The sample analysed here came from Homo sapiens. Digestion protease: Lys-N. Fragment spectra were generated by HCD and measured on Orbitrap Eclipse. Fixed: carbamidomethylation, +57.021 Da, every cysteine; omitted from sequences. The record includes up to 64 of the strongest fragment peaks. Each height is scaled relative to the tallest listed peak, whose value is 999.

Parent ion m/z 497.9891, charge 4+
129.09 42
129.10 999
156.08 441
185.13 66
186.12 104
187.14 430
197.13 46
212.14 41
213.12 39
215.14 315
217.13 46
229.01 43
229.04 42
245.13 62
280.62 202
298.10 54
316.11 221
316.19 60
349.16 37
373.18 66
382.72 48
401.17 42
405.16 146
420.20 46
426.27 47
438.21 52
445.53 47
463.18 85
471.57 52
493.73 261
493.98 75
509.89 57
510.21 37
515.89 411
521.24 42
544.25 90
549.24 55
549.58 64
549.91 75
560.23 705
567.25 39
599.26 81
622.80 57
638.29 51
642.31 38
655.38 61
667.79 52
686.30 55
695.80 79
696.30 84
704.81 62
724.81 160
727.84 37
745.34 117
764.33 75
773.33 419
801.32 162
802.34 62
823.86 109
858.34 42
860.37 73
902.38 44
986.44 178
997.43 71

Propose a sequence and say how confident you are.
KTLTPGGHAEHDGKPFCH
Estimated probability: 0.99

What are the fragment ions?
y1 at 156.08, y2 at 316.11, y3 at 463.18, y4 at 560.23, y4^2+ at 280.62, y6 at 745.34, y6^2+ at 373.18, y7 at 860.37, y8 at 997.43, y10^2+ at 599.26, y11^2+ at 667.79, y11^3+ at 445.53, y13^2+ at 724.81, y14^2+ at 773.33, y14^3+ at 515.89, y15^2+ at 823.86, y15^3+ at 549.58, b7 at 655.38, b12^2+ at 622.80, y2-H2O at 298.10, y14-H2O^2+ at 764.33, b2-H2O at 212.14, b2-NH3 at 213.12, b4-H2O at 426.27, b13-H2O^2+ at 642.31, int. GK at 186.12, int. TL-CO at 187.14, int. TL-H2O at 197.13, int. TL at 215.14, int. PF-CO at 217.13, int. PF at 245.13, int. TLT at 316.19, int. PGGH at 349.16, int. PFC at 405.16, int. PGGHA at 420.20, int. HDGK at 438.21, int. PGGHAE at 549.24, y15^3+ M+1 at 549.91

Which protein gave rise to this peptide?
Cysteine-rich protein 2 (CRIP2, P52943), residues 37 to 54.

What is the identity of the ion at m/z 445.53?
The ion y11^3+ accounts for m/z 445.53: the last 11 residues (HAEHDGKPFCH), charge 3+.